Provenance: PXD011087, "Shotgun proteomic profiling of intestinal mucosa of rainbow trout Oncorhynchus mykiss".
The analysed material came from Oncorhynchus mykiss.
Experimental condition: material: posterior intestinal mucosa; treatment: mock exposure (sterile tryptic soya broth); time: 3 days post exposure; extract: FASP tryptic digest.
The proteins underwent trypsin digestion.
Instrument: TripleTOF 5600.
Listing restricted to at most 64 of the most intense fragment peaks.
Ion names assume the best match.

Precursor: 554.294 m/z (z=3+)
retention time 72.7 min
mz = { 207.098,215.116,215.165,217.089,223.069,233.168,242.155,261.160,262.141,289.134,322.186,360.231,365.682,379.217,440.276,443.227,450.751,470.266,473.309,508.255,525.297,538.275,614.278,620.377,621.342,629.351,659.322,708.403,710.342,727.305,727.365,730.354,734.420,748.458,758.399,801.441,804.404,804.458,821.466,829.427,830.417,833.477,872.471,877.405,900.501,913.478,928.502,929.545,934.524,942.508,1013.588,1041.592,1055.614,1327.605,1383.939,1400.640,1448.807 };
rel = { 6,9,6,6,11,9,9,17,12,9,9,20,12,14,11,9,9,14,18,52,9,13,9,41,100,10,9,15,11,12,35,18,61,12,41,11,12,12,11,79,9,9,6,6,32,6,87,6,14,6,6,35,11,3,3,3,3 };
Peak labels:
261.160: y_2 +NK
360.231: y_3 +V
473.309: y_4 +L
620.377: y_5 +F
934.524: y_7 +WQ
242.155: b_3 +LGA
470.266: b_5 +LD
727.365: b_7 +EQ
710.342: b_7-NH3
Candidate: LGALDEQWQFLVNK, fairly high
Modifications: none
Elemental formula: C77H117N19O22
Calculated monoisotopic mass: 1659.8621 Da
Matched intensity: 18%
Cleavages seen: 7 of 13
Measured neutral mass: 1659.860 Da
Order taken from the database: L1-A3, L4-D5, E6-Q7, W8-Q9, N13-K14